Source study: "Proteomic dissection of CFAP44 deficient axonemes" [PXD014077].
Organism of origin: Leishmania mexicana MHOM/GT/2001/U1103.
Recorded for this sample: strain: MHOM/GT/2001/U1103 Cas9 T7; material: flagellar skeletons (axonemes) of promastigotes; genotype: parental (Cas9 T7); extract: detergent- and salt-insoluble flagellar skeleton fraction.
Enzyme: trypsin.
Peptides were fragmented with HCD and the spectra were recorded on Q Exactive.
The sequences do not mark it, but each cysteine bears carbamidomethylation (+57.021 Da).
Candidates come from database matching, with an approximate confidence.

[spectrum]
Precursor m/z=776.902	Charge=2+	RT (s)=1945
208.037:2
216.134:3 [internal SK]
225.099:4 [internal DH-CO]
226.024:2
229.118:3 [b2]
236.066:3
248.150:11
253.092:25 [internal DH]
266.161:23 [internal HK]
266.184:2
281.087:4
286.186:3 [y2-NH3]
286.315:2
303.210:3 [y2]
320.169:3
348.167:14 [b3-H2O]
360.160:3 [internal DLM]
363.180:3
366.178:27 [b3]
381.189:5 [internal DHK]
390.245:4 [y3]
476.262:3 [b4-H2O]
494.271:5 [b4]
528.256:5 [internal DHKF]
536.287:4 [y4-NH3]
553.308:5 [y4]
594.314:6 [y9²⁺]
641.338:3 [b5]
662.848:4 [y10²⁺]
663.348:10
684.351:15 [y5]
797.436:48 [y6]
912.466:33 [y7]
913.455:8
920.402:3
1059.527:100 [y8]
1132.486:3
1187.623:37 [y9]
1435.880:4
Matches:
1. IDHKFDLMYSKR (0.99)
Calculated mass: 1551.7868 Da | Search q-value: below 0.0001